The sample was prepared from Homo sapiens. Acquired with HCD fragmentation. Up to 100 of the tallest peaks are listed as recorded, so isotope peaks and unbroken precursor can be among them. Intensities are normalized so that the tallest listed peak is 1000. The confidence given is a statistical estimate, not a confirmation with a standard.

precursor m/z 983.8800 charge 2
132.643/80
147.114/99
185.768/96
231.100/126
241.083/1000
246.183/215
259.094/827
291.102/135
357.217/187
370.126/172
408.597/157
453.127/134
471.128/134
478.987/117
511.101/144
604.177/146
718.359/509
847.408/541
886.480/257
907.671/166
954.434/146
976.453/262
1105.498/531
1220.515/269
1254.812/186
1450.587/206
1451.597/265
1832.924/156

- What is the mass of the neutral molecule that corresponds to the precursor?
  1965.745 Da, from (m/z − 1.00728) × 2.

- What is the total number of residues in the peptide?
  16 residues in total.

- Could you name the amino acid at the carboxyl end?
  The residue is lysine (K).

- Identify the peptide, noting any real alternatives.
  1) EEEEDDDEEEDDLEVK | 99%

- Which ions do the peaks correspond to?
  y1 147.114, y2 246.183, y6 718.359, y7 847.408, y8 976.453, y9 1105.498, y10 1220.515, y12 1450.587, b2 259.094, y3-H2O 357.217, b2-H2O 241.083, b3-H2O 370.126, a2 231.100, y12+i 1451.597

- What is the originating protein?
  Protein disulfide-isomerase A4 (PDIA4, P13667), residues 44 to 59.

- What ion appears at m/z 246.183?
  The ion y2 gives the peak at m/z 246.183; it corresponds to the last 2 residues (VK), charge 1+.